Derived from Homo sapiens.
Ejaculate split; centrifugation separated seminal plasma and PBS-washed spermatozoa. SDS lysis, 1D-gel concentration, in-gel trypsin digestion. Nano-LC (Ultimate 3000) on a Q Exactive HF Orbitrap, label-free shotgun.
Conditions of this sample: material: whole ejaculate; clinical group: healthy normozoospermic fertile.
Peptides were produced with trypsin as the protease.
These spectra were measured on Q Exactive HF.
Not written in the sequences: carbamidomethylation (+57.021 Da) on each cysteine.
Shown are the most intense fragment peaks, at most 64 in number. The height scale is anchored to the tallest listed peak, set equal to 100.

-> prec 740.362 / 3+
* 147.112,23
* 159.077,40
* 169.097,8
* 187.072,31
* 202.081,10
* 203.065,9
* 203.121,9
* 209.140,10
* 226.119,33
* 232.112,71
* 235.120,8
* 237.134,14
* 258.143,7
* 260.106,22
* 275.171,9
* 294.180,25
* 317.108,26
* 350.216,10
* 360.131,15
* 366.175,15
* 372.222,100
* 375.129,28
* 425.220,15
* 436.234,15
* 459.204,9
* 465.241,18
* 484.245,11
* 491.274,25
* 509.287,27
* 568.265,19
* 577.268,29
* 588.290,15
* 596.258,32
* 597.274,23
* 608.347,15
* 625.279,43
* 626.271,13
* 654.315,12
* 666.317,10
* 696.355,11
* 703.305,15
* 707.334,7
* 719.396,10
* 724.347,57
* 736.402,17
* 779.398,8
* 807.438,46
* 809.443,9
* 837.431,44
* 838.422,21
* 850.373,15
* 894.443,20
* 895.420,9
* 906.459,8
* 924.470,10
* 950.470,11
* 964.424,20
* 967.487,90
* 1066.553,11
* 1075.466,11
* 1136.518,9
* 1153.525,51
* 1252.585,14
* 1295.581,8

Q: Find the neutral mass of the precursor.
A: Take the m/z, subtract 1.00728, multiply what remains by 3, and you get 2218.064 Da.

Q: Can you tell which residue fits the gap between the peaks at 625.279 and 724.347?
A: Gap 99.068: valine (V), residue mass 99.068.

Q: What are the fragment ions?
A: 147.112: y1; 275.171: y2; 372.222: y3; 509.287: y4; 608.347: y5; 736.402: y6; 807.438: y7; 967.487: y8; 484.245: y8^2; 1066.553: y9; 260.106: b2; 375.129: b3; 625.279: b5; 724.347: b6; 837.431: b7; 924.470: b8; 1153.525: b10; 577.268: b10^2; 1252.585: b11; 258.143: y2-NH3; 491.274: y4-H2O; 719.396: y6-NH3; 950.470: y8-NH3; 906.459: b8-H2O; 1136.518: b10-NH3; 568.265: b10-H2O^2; 964.424: b17-NH3^2; 232.112: a2; 202.081: int SN; 209.140: int HV-CO; 226.119: int PQ; 235.120: int HP; 237.134: int HV; 317.108: int SND; 350.216: int LHV; 360.131: int CAQ; 366.175: int DLH; 459.204: int VCAQ

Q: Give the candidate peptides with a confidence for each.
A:
  CVDLHVISNDVCAQVHPQK	confident, 99%

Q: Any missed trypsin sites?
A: Zero.

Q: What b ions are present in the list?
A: b2, b3, b5, b6, b7, b8, b10 and b11.